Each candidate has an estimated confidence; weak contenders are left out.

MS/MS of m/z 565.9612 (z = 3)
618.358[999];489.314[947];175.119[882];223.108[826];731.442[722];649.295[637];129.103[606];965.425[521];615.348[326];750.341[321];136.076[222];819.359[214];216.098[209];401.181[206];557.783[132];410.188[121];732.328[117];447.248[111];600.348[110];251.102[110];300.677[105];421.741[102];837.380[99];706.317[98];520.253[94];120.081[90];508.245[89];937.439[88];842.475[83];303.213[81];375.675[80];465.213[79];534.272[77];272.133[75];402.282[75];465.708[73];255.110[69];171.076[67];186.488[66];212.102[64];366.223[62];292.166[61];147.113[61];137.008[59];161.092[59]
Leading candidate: DRTFETSQLESVKR
Chance of being right: 99%
Precursor error: +1.8 ppm | Explained intensity: 67% | Bonds covered: 11 of 13 | Order not fixed by the main ion series: D1-R2, T3-F4
Peaks accounted for:
m/z 120.08: F immonium
m/z 175.12: y1
m/z 216.10: internal SQ
m/z 255.11: b2-NH3
m/z 272.13: b2
m/z 300.68: y5-H2O^2+
m/z 303.21: y2
m/z 366.22: y6^2+
m/z 375.68: b6^2+
m/z 402.28: y3
m/z 410.19: b7-H2O^2+
m/z 421.74: y7-NH3^2+
m/z 489.31: y4
m/z 520.25: b4
m/z 600.35: y5-H2O
m/z 618.36: y5
m/z 649.30: b5
m/z 731.44: y6
m/z 732.33: b6-H2O
m/z 750.34: b6
m/z 819.36: b7-H2O
m/z 837.38: b7
m/z 842.48: y7-NH3
m/z 937.44: a8
m/z 965.43: b8

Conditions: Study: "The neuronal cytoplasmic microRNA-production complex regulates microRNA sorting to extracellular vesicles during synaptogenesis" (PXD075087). The sample was obtained from Rattus norvegicus. Recorded for this sample: material: primary embryonic neurons; time: 7 days in vitro; treatment: TRBP antibody immunoprecipitation. Proteins were digested with trypsin. Acquisition was done on Q Exactive Plus.